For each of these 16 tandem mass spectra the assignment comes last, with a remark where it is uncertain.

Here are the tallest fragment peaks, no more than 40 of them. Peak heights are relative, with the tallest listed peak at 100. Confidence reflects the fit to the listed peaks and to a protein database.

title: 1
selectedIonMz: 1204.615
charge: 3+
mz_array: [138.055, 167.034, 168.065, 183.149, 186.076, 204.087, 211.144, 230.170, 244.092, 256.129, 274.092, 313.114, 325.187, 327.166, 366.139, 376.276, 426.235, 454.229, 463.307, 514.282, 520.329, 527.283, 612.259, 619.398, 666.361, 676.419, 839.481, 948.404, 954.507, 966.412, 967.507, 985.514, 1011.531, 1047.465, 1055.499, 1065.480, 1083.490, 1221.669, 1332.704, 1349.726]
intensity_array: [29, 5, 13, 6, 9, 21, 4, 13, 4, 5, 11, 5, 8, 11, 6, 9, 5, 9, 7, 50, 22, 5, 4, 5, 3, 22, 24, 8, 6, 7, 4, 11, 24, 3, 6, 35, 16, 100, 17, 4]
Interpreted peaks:
376.276	y1 +K[TMT6plex]
463.307	y2 +S
520.329	y3 +G
619.398	y4 +V
676.419	y5 +G
839.481	y6 +Y
954.507	y7 +D
1011.531	y8 +G
1221.669	y10 +PL
1349.726	y11 +Q
612.259	b3 +[TMT6plex]-SNT[Phospho]
1083.490	b8
1332.704	y11-NH3
666.361	y11-H2O++
514.282	b3-H3PO4
966.412	b7-H2O
985.514	b8-H3PO4
1065.480	b8-H2O
1055.499	a8
183.149	internal PL-CO
211.144	internal PL
244.092	internal NE
256.129	internal PSA
325.187	internal PLN
327.166	internal PSAA
426.235	internal TPLN
454.229	internal PLNE
527.283	internal PSAAVT
230.170	tag ion
Call: [TMT6plex]-SNT[Phospho]PTSSVPSAAVTPLNESLQPLGDYGVGSK[TMT6plex]
Confidence: more likely than not
Other contenders: [TMT6plex]-S[Phospho]NTPTSSVPSAAVTPLNESLQPLGDYGVGSK[TMT6plex], less likely
These differ only in where the modification sits.

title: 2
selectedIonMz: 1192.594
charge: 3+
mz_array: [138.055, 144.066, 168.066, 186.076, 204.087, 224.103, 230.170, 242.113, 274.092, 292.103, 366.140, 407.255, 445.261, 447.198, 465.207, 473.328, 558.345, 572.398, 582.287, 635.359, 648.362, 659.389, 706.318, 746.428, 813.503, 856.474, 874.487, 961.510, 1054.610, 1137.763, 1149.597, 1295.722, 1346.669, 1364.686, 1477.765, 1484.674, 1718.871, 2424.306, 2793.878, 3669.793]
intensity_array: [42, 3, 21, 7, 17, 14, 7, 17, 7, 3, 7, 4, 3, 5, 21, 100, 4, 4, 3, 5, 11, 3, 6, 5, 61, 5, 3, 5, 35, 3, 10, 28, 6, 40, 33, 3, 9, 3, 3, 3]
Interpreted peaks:
473.328	y2 +PK[TMT6plex]
572.398	y3 +V
813.503	y6 +PGS
407.255	y6++
1054.610	y9 +PGS
1295.722	y12 +PGS
648.362	y12++
445.261	b2 +[TMT6plex]-TN
558.345	b3 +L
659.389	b4 +T
746.428	b5 +S
874.487	b6 +Q
961.510	b7 +S
1149.597	b9 +ST
1364.686	b11 +TN
1477.765	b12 +L
1718.871	b15 +PGS
856.474	b6-H2O
1346.669	b11-H2O
224.103	internal PGS-H2O
242.113	internal PGS
230.170	tag ion
Call: [TMT6plex]-TNLTSQSSTTNLPGSPGS[Phospho]PGSPGSPGSPGSVPK[TMT6plex]
Confidence: about even
Other contenders: [TMT6plex]-TNLTSQSSTTNLPGSPGSPGS[Phospho]PGSPGSPGSVPK[TMT6plex], about even
These differ only in where the modification sits.

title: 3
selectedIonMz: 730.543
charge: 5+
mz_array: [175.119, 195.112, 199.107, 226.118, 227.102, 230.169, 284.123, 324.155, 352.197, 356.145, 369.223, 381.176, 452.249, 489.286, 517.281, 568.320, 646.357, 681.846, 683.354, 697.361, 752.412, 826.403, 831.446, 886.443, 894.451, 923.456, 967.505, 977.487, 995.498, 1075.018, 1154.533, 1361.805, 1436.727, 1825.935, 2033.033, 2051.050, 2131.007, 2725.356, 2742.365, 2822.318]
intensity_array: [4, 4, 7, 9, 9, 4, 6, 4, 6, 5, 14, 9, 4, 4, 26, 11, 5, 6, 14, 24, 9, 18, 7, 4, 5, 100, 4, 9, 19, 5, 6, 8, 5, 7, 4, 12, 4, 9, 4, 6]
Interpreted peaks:
175.119	y1 +R
369.223	y3 +PP
568.320	y5 +AQ
697.361	y6 +E
826.403	y7 +E
923.456	y8 +P
517.281	b3 +[TMT6plex]-GTE
352.197	y3-NH3
683.354	b5-H3PO4
894.451	b8-H3PO4
995.498	b9-H3PO4
1075.018	b20-H3PO4++
489.286	a3
195.112	internal PP
199.107	internal TP
226.118	internal PQ
227.102	internal EP
284.123	internal PEG
324.155	internal PPE
356.145	internal PEE
381.176	internal GPPE
230.169	tag ion
Call: [TMT6plex]-GTEPS[Phospho]PGGTPQPSRPVS[Phospho]PAGPPEGVPEEAQPPR
Confidence: more likely than not
Other contenders: [TMT6plex]-GTEPS[Phospho]PGGTPQPS[Phospho]RPVSPAGPPEGVPEEAQPPR, less likely
These differ only in where the modification sits.

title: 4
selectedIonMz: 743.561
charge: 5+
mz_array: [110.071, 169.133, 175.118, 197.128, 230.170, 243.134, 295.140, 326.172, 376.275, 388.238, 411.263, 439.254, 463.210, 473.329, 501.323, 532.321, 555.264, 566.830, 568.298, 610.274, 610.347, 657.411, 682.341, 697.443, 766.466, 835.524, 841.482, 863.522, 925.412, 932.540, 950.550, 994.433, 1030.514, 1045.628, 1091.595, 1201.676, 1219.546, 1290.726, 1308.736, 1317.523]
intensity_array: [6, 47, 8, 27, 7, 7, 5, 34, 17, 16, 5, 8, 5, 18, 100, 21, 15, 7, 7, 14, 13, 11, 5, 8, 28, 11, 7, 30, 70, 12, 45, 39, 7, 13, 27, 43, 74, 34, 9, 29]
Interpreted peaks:
175.118	y1 +R
555.264	y4 +QHD
925.412	y8
463.210	y8++
1317.523	y11 +PQS[Phospho]
388.238	b2 +[TMT6plex]-SA
501.323	b3 +L
697.443	b5 +PV
994.433	y9-H3PO4
1219.546	y11-H3PO4
610.274	y11-H3PO4++
766.466	b6-H3PO4
863.522	b7-H3PO4
950.550	b8-H3PO4
1030.514	b8-H2O
1308.736	b12-H3PO4
473.329	a3
169.133	internal PV-CO
197.128	internal PV
243.134	internal EI
326.172	internal PVE
439.254	internal PVEI
568.298	internal PVEIE
682.341	internal PVEIEN
110.071	H immonium
230.170	tag ion
Call: [TMT6plex]-SALPVS[Phospho]PSISSAPVPVEIENLPQS[Phospho]PGTDQHDR
Confidence: highly likely

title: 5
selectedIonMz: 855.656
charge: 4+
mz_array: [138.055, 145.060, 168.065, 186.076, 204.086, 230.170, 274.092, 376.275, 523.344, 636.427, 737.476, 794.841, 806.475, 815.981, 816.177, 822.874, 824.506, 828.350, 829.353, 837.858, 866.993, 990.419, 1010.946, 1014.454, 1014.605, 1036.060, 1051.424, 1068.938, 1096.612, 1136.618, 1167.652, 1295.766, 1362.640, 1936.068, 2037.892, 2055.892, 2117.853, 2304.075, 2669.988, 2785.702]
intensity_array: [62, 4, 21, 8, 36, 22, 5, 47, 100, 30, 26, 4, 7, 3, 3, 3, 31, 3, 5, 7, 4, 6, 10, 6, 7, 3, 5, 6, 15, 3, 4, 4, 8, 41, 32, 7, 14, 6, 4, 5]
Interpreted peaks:
376.275	y1 +K[TMT6plex]
523.344	y2 +F
636.427	y3 +L
737.476	y4 +T
824.506	y5 +S
1096.612	y8 +GSQ
1167.652	y9 +A
990.419	b17++
1362.640	b10-H3PO4
2055.892	b19-H3PO4
1068.938	b19-NH3++
145.060	internal GS
230.170	tag ion
Call: [TMT6plex]-LTRYS[Phospho]QGDDDGSSSSGGSSVAGSQSTLFK[TMT6plex]
Confidence: less likely
Other contenders: [TMT6plex]-LTRYSQGDDDGSSSS[Phospho]GGSSVAGSQSTLFK[TMT6plex], less likely; [TMT6plex]-LTRYSQGDDDGSSS[Phospho]SGGSSVAGSQSTLFK[TMT6plex], less likely; [TMT6plex]-LTRYSQGDDDGSS[Phospho]SSGGSSVAGSQSTLFK[TMT6plex], less likely
These differ only in where the modification sits.

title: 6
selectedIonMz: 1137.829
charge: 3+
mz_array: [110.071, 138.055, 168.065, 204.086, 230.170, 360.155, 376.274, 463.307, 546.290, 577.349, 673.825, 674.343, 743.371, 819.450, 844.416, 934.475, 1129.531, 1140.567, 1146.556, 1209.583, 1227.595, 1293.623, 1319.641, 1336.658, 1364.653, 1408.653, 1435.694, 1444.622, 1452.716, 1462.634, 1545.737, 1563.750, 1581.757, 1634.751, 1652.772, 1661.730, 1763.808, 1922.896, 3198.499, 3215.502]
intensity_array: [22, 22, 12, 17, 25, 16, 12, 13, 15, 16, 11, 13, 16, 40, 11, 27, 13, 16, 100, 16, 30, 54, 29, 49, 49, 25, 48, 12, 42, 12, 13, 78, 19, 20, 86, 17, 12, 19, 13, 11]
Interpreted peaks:
376.274	y1 +K[TMT6plex]
463.307	y2 +S
577.349	y3 +N
819.450	y5 +NQ
934.475	y6 +D
1146.556	y8 +PD
1293.623	y9 +F
1408.653	y10 +D
1652.772	y12 +PF
546.290	b3 +[TMT6plex]-MGQ
674.343	b5 +AG
1129.531	y8-NH3
1634.751	y12-H2O
1763.808	y13-NH3
743.371	b6-H3PO4
844.416	b7-H3PO4
1462.634	b12-H3PO4
1661.730	b14-H3PO4
360.155	internal PFD
110.071	H immonium
230.170	tag ion
Call: [TMT6plex]-MGQAGS[Phospho]TISNS[Phospho]HAQPFDFPDDNQNSK[TMT6plex]
Confidence: less likely
Other contenders: [TMT6plex]-MGQAGS[Phospho]TIS[Phospho]NSHAQPFDFPDDNQNSK[TMT6plex], less likely; [TMT6plex]-MGQAGST[Phospho]ISNS[Phospho]HAQPFDFPDDNQNSK[TMT6plex], less likely; [TMT6plex]-MGQAGST[Phospho]IS[Phospho]NSHAQPFDFPDDNQNSK[TMT6plex], less likely
These differ only in where the modification sits.

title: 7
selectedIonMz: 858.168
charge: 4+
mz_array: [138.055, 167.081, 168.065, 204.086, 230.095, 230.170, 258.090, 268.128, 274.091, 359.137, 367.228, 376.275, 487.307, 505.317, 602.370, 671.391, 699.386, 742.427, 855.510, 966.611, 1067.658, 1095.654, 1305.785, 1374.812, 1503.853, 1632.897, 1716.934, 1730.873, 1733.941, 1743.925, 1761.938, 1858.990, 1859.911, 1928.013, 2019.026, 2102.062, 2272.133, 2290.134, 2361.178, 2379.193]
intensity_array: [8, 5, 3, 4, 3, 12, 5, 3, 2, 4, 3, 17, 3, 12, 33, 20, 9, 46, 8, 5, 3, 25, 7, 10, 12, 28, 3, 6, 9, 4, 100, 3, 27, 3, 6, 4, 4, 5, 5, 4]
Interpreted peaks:
376.275	y1 +K[TMT6plex]
505.317	y2 +E
602.370	y3 +P
367.228	b1 +[TMT6plex]-H
966.611	b4 +IK[TMT6plex]E
1095.654	b5 +E
1305.785	b7 +PL
1730.873	b10 +S[Phospho]EE
1859.911	b11 +E
487.307	y2-H2O
671.391	y4-H3PO4
742.427	y5-H3PO4
855.510	y6-H3PO4
1374.812	b8-H3PO4
1503.853	b9-H3PO4
1632.897	b10-H3PO4
1761.938	b11-H3PO4
1858.990	b12-H3PO4
2019.026	b13-H3PO4
2379.193	b17-H3PO4
1067.658	a5
230.095	internal PC[Carbamidomethyl]-CO
258.090	internal PC[Carbamidomethyl]
359.137	internal PC[Carbamidomethyl]T
230.170	tag ion
Call: [TMT6plex]-HIK[TMT6plex]EEPLS[Phospho]EEEPC[Carbamidomethyl]TSTAIAS[Phospho]PEK[TMT6plex]
Confidence: almost certain

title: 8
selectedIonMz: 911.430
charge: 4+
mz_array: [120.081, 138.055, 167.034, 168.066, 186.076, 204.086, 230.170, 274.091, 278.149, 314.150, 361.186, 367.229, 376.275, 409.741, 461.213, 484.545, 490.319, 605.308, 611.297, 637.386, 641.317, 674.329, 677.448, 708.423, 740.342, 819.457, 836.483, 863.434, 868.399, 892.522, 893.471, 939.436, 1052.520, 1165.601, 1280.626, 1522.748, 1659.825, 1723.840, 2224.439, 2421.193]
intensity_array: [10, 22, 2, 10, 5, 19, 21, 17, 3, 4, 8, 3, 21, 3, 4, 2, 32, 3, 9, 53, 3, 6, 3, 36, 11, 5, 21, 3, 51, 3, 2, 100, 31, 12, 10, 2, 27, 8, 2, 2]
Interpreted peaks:
376.275	y1 +K[TMT6plex]
490.319	y2 +N
637.386	y3 +F
708.423	y4 +A
836.483	y5 +Q
367.229	b1 +[TMT6plex]-H
611.297	b3 +ED
740.342	b4 +E
868.399	b5 +Q
939.436	b6 +A
1052.520	b7 +L
1165.601	b8 +L
1280.626	b9 +D
819.457	y5-NH3
461.213	b6-H2O++
120.081	F immonium
230.170	tag ion
Call: [TMT6plex]-HEDEQALLDQNSQT[Phospho]PPPS[Phospho]PFSVQAFNK[TMT6plex]
Confidence: about even
Other contenders: [TMT6plex]-HEDEQALLDQNS[Phospho]QTPPPS[Phospho]PFSVQAFNK[TMT6plex], less likely; [TMT6plex]-HEDEQALLDQNS[Phospho]QT[Phospho]PPPSPFSVQAFNK[TMT6plex], less likely; [TMT6plex]-HEDEQALLDQNSQT[Phospho]PPPSPFS[Phospho]VQAFNK[TMT6plex], less likely
These differ only in where the modification sits.

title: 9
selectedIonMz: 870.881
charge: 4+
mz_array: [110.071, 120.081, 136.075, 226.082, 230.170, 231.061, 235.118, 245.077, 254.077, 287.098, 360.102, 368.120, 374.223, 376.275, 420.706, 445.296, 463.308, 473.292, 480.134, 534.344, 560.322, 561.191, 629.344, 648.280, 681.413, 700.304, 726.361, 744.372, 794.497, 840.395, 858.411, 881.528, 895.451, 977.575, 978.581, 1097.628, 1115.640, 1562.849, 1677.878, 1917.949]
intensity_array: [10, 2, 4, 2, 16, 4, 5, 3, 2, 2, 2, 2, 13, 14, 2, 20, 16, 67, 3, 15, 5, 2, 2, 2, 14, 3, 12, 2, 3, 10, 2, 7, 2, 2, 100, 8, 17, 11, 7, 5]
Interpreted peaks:
376.275	y1 +K[TMT6plex]
463.308	y2 +S
534.344	y3 +A
681.413	y4 +F
794.497	y5 +L
881.528	y6 +S
978.581	y7 +P
1115.640	y8 +H
1562.849	y12
1677.878	y13 +D
374.223	b2 +[TMT6plex]-SG
473.292	b3 +V
560.322	b4 +S
1097.628	y8-H2O
895.451	y14-NH3++
1917.949	y15-H2O
629.344	b5-H3PO4
744.372	b6-H3PO4
858.411	b7-H3PO4
445.296	a3
231.061	internal DD
235.118	internal HP
245.077	internal ED
287.098	internal DGN
360.102	internal EDD
110.071	H immonium
120.081	F immonium
136.075	Y immonium
230.170	tag ion
Call: [TMT6plex]-SGVSS[Phospho]DNEDDDDEEDGNYLHPSLFASK[TMT6plex]
Confidence: almost certain

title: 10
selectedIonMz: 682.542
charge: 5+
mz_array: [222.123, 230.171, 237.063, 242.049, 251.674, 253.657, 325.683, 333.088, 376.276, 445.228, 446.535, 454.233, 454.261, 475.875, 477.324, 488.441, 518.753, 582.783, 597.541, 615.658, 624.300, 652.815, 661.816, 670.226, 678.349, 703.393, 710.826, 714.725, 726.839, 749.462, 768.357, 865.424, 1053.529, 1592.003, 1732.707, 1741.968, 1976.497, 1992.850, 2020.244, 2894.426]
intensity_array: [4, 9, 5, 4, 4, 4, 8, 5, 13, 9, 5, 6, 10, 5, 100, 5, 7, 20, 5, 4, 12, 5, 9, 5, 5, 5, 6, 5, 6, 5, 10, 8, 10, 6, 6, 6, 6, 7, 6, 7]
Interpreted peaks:
376.276	y1 +K[TMT6plex]
477.324	y2 +T
454.261	b2 +[TMT6plex]-SH
678.349	b4 +SH
454.233	b6++ +TQ
518.753	b7++ +E
582.783	b8++ +Q
661.816	b10++ +TG
445.228	b6-H2O++
624.300	b9-H2O++
652.815	b10-H2O++
230.171	tag ion
Call: [TMT6plex]-SHSHTQEQTGETASEEQRPGGPSANVTK[TMT6plex]
Confidence: highly likely

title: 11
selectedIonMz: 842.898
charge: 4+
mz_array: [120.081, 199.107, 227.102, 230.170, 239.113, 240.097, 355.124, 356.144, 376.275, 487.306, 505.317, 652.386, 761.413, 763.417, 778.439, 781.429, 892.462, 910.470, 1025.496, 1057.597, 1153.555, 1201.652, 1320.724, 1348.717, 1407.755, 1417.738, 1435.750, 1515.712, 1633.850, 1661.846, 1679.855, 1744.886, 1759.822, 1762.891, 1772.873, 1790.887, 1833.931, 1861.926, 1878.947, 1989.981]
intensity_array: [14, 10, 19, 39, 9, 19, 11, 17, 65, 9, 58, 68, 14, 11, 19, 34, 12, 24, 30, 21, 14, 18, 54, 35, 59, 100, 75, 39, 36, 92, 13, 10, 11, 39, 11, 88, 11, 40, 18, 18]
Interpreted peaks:
376.275	y1 +K[TMT6plex]
505.317	y2 +E
652.386	y3 +F
781.429	y4 +E
910.470	y5 +E
1025.496	y6 +D
1153.555	y7 +Q
778.439	b5
1759.822	b14
487.306	y2-H2O
763.417	y4-H2O
892.462	y5-H2O
761.413	b5-NH3
1057.597	b8-H3PO4
1201.652	b10-H3PO4
1348.717	b11-H3PO4
1435.750	b12-H3PO4
1515.712	b12-H2O
1661.846	b14-H3PO4
1790.887	b15-H3PO4
1861.926	b16-H3PO4
1989.981	b17-H3PO4
199.107	internal PE-CO
227.102	internal PE
356.144	internal PEE
120.081	F immonium
230.170	tag ion
Call: [TMT6plex]-SFGTRPLS[Phospho]SGFSPEEAQQQDEEFEK[TMT6plex]
Confidence: about even
Other contenders: [TMT6plex]-SFGTRPLSS[Phospho]GFSPEEAQQQDEEFEK[TMT6plex], less likely; [TMT6plex]-SFGTRPLSSGFS[Phospho]PEEAQQQDEEFEK[TMT6plex], less likely
These differ only in where the modification sits.

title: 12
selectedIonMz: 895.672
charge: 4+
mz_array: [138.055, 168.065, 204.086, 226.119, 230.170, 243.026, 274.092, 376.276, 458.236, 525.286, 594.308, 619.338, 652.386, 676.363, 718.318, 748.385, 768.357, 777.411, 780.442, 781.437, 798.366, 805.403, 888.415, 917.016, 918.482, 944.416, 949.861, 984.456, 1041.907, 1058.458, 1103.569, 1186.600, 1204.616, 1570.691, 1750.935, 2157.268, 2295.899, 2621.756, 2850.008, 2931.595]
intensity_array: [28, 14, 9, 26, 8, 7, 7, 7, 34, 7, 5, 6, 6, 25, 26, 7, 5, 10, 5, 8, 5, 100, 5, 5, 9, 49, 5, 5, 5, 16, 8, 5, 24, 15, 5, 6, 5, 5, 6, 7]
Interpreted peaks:
458.236	y4
718.318	y6 +ME
944.416	y8 +PE
1058.458	y9 +N
619.338	b5
676.363	b6 +G
805.403	b7 +E
918.482	b8 +L
1103.569	b10 +GQ
1204.616	b11 +T
1570.691	y14-H3PO4
1186.600	b11-H2O
777.411	a7
226.119	internal PQ
230.170	tag ion
Call: [TMT6plex]-GFGGAGELGQTPQVQAALSVS[Phospho]QENPEMEGPER
Confidence: about even
Other contenders: [TMT6plex]-GFGGAGELGQTPQVQAALS[Phospho]VSQENPEMEGPER, about even
These differ only in where the modification sits.

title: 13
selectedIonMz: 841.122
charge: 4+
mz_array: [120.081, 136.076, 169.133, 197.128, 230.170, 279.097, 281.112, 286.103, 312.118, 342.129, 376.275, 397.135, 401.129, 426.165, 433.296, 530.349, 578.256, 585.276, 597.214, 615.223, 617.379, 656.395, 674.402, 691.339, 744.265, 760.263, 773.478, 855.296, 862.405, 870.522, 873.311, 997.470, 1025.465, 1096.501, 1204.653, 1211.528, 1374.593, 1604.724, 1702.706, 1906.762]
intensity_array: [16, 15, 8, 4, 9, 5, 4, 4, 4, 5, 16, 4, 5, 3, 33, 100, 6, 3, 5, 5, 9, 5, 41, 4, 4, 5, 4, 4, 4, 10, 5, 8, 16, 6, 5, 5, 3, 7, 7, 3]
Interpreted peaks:
376.275	y1 +K[TMT6plex]
433.296	y2 +G
530.349	y3 +P
617.379	y4 +S
674.402	y5 +G
773.478	y6 +V
870.522	y7 +P
1204.653	y11
656.395	y5-H2O
312.118	b3-H3PO4
615.223	b6-H3PO4
744.265	b7-H3PO4
873.311	b8-H3PO4
169.133	internal PV-CO
197.128	internal PV
279.097	internal YD
342.129	internal PED
426.165	internal FYD
578.256	internal PEDVH
691.339	internal PEDVHL
120.081	F immonium
136.076	Y immonium
230.170	tag ion
Call: [Acetyl]-AS[Phospho]ESDTEEFYDAPEDVHLGGGYPVGSPGK[TMT6plex]
Confidence: less likely
Other contenders: [Acetyl]-ASES[Phospho]DTEEFYDAPEDVHLGGGYPVGSPGK[TMT6plex], less likely; [Acetyl]-ASESDT[Phospho]EEFYDAPEDVHLGGGYPVGSPGK[TMT6plex], less likely
These differ only in where the modification sits.

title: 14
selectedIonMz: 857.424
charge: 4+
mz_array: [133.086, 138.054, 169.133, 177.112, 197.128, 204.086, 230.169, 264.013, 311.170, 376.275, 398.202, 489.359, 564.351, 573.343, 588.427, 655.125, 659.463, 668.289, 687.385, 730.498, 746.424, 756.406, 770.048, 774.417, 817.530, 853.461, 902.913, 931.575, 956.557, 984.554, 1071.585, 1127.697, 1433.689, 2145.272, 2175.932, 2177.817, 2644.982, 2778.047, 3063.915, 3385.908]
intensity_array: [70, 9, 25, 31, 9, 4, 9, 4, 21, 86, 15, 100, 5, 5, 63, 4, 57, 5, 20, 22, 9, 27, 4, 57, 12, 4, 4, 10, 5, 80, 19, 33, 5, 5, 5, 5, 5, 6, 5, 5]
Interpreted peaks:
376.275	y1 +K[TMT6plex]
489.359	y2 +L
588.427	y3 +V
659.463	y4 +A
730.498	y5 +A
817.530	y6 +S
931.575	y7 +N
1127.697	y9 +PV
564.351	y9++
573.343	b3 +[TMT6plex]-TLE
687.385	b4 +N
774.417	b5 +S
984.554	b7 +PI
1071.585	b8 +S
756.406	b5-H2O
853.461	b6-H2O
746.424	a5
956.557	a7
169.133	internal PV-CO
197.128	internal PV
311.170	internal PVN
398.202	internal PVNS
230.169	tag ion
Call: [TMT6plex]-TLENSPISSC[Carbamidomethyl]DTS[Phospho]DTEGPVPVNSAAVLK[TMT6plex]
Confidence: about even
Other contenders: [TMT6plex]-TLENSPISSC[Carbamidomethyl]DTSDT[Phospho]EGPVPVNSAAVLK[TMT6plex], less likely; [TMT6plex]-TLENSPISSC[Carbamidomethyl]DT[Phospho]SDTEGPVPVNSAAVLK[TMT6plex], less likely; [TMT6plex]-TLENSPISS[Phospho]C[Carbamidomethyl]DTSDTEGPVPVNSAAVLK[TMT6plex], less likely
These differ only in where the modification sits.

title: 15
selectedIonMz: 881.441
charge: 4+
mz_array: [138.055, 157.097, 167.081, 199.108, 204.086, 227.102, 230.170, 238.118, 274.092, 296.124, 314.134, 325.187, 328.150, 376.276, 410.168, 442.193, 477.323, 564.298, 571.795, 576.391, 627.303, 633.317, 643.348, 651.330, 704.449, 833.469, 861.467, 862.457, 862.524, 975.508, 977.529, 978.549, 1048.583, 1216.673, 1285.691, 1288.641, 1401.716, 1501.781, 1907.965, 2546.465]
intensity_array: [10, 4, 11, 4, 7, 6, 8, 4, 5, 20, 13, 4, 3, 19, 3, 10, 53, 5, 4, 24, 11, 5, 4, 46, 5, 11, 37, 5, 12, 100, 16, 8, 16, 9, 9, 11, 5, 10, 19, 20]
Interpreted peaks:
376.276	y1 +K[TMT6plex]
477.323	y2 +T
576.391	y3 +V
704.449	y4 +Q
862.524	y6 +GT
1048.583	y8 +AD
1216.673	y10 +PA
564.298	b3 +[TMT6plex]-NYG
651.330	b4 +S
861.467	b6 +PI
975.508	b7 +N
1288.641	b10 +PSE
1401.716	b11 +I
1285.691	y11-H3PO4
643.348	y11-H3PO4++
633.317	b4-H2O
833.469	a6
199.108	internal PT
227.102	internal PE
296.124	internal PSE-H2O
314.134	internal PSE
325.187	internal PIN
328.150	internal PET
442.193	internal PETN
230.170	tag ion
Call: [TMT6plex]-NYGSPINPSEIVPETNPTS[Phospho]PAADGTQVTK[TMT6plex]
Confidence: almost certain

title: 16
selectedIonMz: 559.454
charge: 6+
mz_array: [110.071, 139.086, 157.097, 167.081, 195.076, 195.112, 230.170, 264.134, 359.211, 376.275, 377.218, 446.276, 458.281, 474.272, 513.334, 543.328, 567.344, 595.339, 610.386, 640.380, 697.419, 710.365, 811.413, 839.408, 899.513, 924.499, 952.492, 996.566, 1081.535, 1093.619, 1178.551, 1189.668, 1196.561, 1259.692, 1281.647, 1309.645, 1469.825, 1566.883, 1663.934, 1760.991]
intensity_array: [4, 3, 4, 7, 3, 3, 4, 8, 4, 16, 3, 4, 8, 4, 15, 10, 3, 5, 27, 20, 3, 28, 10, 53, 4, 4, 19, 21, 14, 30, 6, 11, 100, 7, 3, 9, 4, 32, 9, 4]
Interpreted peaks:
376.275	y1 +K[TMT6plex]
513.334	y2 +H
610.386	y3 +P
697.419	y4 +S
899.513	y6 +TT
996.566	y7 +P
1093.619	y8 +P
359.211	b1 +[TMT6plex]-E
458.281	b2 +V
595.339	b3 +H
710.365	b4 +D
839.408	b5 +E
952.492	b6 +L
1081.535	b7 +E
1196.561	b8 +D
1309.645	b9 +L
1259.692	y10-H3PO4
1469.825	y12-H3PO4
1566.883	y13-H3PO4
1663.934	y14-H3PO4
1760.991	y15-H3PO4
567.344	a3
811.413	a5
924.499	a6
1281.647	a9
195.112	internal PP
110.071	H immonium
230.170	tag ion
Call: [TMT6plex]-EVHDELEDLPSPPPPLS[Phospho]PPPTTSPHK[TMT6plex]
Confidence: almost certain

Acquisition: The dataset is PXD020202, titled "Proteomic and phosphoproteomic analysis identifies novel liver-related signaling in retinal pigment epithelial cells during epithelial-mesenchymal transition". The sample comes from Homo sapiens. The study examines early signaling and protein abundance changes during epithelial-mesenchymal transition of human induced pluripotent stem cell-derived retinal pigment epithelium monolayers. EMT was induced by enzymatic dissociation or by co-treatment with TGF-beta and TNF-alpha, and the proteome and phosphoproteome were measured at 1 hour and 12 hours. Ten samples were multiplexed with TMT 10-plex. The enzyme used for digestion was trypsin. Note that the instrument was Q Exactive. The peak lists were processed by MaxQuant, which moves fragments of known charge to their 1+ m/z.